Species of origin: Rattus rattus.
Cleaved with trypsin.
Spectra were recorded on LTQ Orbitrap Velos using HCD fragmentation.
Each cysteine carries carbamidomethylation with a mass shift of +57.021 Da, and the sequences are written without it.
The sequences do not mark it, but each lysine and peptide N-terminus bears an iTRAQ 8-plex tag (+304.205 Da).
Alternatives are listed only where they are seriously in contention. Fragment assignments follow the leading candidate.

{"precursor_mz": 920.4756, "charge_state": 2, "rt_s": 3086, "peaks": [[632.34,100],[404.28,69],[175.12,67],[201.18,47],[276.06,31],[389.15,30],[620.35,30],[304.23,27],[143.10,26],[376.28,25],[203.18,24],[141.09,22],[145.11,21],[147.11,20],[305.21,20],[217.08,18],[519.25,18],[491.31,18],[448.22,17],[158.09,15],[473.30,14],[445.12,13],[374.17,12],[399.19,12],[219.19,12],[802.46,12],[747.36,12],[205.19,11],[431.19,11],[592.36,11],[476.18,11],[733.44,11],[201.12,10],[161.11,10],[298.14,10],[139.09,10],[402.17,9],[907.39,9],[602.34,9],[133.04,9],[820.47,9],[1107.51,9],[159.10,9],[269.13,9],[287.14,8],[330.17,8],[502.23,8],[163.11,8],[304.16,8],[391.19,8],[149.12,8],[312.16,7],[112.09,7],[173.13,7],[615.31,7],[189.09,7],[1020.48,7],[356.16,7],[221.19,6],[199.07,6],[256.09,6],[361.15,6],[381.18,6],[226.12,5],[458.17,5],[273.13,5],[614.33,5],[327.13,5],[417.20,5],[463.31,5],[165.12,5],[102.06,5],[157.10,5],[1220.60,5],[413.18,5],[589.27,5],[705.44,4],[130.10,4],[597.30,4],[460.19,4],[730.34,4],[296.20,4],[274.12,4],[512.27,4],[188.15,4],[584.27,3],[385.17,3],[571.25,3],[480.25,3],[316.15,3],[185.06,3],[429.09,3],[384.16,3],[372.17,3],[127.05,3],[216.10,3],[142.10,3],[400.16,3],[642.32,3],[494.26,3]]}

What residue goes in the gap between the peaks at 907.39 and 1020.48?
The separation is 113.09, consistent with leucine or isoleucine (L/I) at residue mass 113.08.

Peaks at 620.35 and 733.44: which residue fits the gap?
Gap 113.09: leucine or isoleucine (L/I), residue mass 113.08.

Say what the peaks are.
y6+	632.34
b1+	404.28
y1+	175.12
int(CD)	276.06
int(LCD)	389.15
b3+	620.35
a1+	376.28
tag ion	305.21
int(SE)	217.08
y5+	519.25
b2+	491.31
y4+	448.22
y1-NH3+	158.09
b2-H2O+	473.30
b5-H2O+	802.46
y7+	747.36
y4-NH3+	431.19
a3+	592.36
int(SLCD)	476.18
b4+	733.44
int(LS)	201.12
y8+	907.39
b3-H2O+	602.34
immonium C(cam)	133.04
b5+	820.47
y10+	1107.51
y2-NH3+	287.14
int(SEL)	330.17
y5-NH3+	502.23
y2+	304.16
y3+	391.19
int(SEL-H2O)	312.16
immonium R-NH3	112.09
int(LS-CO)	173.13
y6-NH3+	615.31
int(SE-CO)	189.09
y9+	1020.48
int(SE-H2O)	199.07
int(SLC)	361.15
y6-H2O+	614.33
int(SELS)	417.20
a2+	463.31
immonium E	102.06
y11+	1220.60
a4+	705.44
int(CDLA)	460.19
y7-NH3+	730.34
int(LC)	274.12
int(AGS)	216.10

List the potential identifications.
VSELSLCDLAGSER (secure)

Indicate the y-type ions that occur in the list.
y1, y2, y3, y4, y5, y6, y7, y8, y9, y10 and y11.

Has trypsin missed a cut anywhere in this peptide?
Count: 0.

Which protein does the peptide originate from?
Kinesin family member 20B (Kif20b, A0A8I6AFD4, Rattus norvegicus), residues 372 to 385.